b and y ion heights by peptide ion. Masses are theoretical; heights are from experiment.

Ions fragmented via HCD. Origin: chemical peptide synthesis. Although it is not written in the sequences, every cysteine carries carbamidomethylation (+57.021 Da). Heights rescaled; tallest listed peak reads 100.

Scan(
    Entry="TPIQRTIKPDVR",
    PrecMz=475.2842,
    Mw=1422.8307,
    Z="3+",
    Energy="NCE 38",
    peak_list=[(175.119,13,"y1"),(195.111,1,"y3++"),(199.108,4,"b2"),(243.637,7,"y4++"),(274.187,100,"y2"),(298.679,3,"b5++"),(307.685,1,"y5++"),(312.192,1,"b3"),(349.203,1,"b6++"),(389.214,4,"y3"),(414.751,1,"y7++"),(440.250,1,"b4"),(469.793,1,"b8++"),(486.267,16,"y4"),(492.801,1,"y8++"),(518.319,1,"b9++"),(556.830,9,"y9++"),(575.833,1,"b10++"),(596.352,3,"b5"),(613.372,13,"y10++"),(614.362,5,"y5"),(661.899,6,"y11++"),(697.399,1,"b6"),(727.446,1,"y6"),(810.483,1,"b7"),(828.494,2,"y7"),(938.578,1,"b8")]
)

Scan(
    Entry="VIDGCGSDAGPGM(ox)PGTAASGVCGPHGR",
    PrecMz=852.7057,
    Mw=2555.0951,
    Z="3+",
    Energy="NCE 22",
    peak_list=[(232.140,6,"y2"),(328.187,13,"b3"),(420.201,9,"y8++"),(463.717,13,"y9++"),(499.235,10,"y10++"),(523.274,9,"y5"),(534.754,7,"y11++"),(545.239,13,"b5"),(662.315,80,"y14++"),(683.304,11,"y6"),(689.292,6,"b7"),(764.343,5,"y16++"),(804.319,14,"b8"),(812.870,43,"y17++"),(839.394,8,"y8"),(841.380,100,"y18++"),(875.356,19,"b9"),(876.899,27,"y19++"),(926.426,14,"y9"),(932.378,7,"b10"),(934.412,23,"y20++"),(977.928,20,"y21++"),(997.463,11,"y10"),(1006.439,59,"y22++"),(1068.500,6,"y11"),(1086.452,13,"b12"),(1086.454,13,"y23++"),(1114.965,29,"y24++"),(1172.479,71,"y25++"),(1233.487,22,"b13"),(1323.622,14,"y14")]
)

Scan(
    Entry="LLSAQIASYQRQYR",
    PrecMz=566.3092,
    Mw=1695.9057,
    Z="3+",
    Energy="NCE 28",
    peak_list=[(175.119,1,"y1"),(227.175,8,"b2"),(314.207,1,"b3"),(338.182,1,"y2"),(385.245,1,"b4"),(457.236,1,"y6++"),(500.752,1,"y7++"),(513.303,1,"b5"),(536.270,5,"y8++"),(592.812,7,"y9++"),(656.841,10,"y10++"),(692.360,9,"y11++"),(735.876,100,"y12++"),(792.418,12,"y13++")]
)

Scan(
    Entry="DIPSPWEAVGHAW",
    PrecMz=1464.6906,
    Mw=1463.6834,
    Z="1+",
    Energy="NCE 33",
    peak_list=[(205.097,2,"y1"),(229.118,4,"b2"),(276.134,10,"y2"),(326.171,4,"b3"),(413.193,100,"y3"),(470.215,77,"y4"),(510.256,3,"b5"),(569.283,57,"y5"),(640.320,76,"y6"),(696.335,4,"b6"),(769.363,31,"y7"),(825.378,14,"b7"),(896.415,21,"b8"),(955.442,5,"y8"),(995.483,22,"b9"),(1052.495,68,"y9"),(1052.505,68,"b10"),(1139.527,7,"y10"),(1189.564,40,"b11"),(1236.580,54,"y11"),(1260.601,34,"b12"),(1349.664,12,"y12")]
)

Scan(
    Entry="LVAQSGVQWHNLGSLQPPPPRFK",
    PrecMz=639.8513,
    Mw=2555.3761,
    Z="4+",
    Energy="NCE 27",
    peak_list=[(147.113,2,"y1"),(213.160,38,"b2"),(284.197,7,"b3"),(322.698,4,"y5++"),(371.224,10,"y6++"),(412.255,4,"b4"),(419.750,100,"y7++"),(483.780,1,"y8++"),(484.277,1,"y13+++"),(499.287,3,"b5"),(547.335,2,"y4"),(556.309,1,"b6"),(610.812,3,"b11++"),(612.348,2,"y11++"),(634.676,3,"y16+++"),(644.388,12,"y5"),(655.377,1,"b7"),(667.354,3,"b12++"),(686.706,1,"y18+++"),(695.865,3,"b13++"),(715.717,6,"y19+++"),(725.912,2,"y13++"),(739.381,9,"b14++"),(741.441,21,"y6"),(758.403,3,"y20+++"),(782.082,13,"y21+++"),(783.436,2,"b8"),(795.923,2,"b15++"),(815.105,1,"y22+++"),(838.493,54,"y7"),(859.952,3,"b16++"),(951.510,1,"y16++"),(966.552,2,"y8"),(1029.555,1,"y18++"),(1073.071,3,"y19++"),(1220.617,1,"b11")]
)